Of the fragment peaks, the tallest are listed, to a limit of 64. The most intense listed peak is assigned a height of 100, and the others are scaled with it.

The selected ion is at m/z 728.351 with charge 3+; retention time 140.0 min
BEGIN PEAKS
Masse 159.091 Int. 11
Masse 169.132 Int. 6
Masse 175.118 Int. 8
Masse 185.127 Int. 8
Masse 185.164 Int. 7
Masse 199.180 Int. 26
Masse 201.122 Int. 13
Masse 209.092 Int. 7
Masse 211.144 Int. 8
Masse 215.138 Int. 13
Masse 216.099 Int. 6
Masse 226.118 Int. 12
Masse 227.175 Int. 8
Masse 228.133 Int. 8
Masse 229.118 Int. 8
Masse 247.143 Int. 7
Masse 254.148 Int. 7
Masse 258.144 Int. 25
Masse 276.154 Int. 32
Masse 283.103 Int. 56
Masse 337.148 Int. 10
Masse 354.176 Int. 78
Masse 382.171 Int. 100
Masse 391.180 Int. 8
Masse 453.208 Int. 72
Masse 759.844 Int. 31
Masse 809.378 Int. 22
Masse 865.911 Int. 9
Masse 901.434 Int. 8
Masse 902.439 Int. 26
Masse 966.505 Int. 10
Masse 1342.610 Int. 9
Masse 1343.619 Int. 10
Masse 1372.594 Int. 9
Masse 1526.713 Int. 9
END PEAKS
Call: (-17.03)-QGNVALVWENLRGDEQDEK
Chance of being right: 0.90
Other contenders: none close
Chemical formula: C93H143N27O34; Theoretical neutral mass: 2182.0291 Da; Matched intensity: 68%; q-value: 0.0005; Protein match: Vacuolar import and degradation protein 27 (VID27, P40157); Residues: 114-132; Organism: Saccharomyces cerevisiae; Precursor neutral mass: 2182.031 Da; Order not fixed by the main ion series: Q1-N3, W8-Q16, E18-K19
Assignments: {"276.154": "y_2", "391.180": "y_3", "759.844": "y_12^2+", "809.378": "y_13^2+", "865.911": "y_14^2+", "901.434": "y_15^2+", "283.103": "b_3", "382.171": "b_4", "453.208": "b_5", "258.144": "y_2-18", "354.176": "a_4", "185.127": "int AL", "228.133": "int NL", "159.091": "imm. W"}

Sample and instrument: This sample is of Saccharomyces cerevisiae origin. Digestion protease: trypsin. The measurements were made on Q Exactive.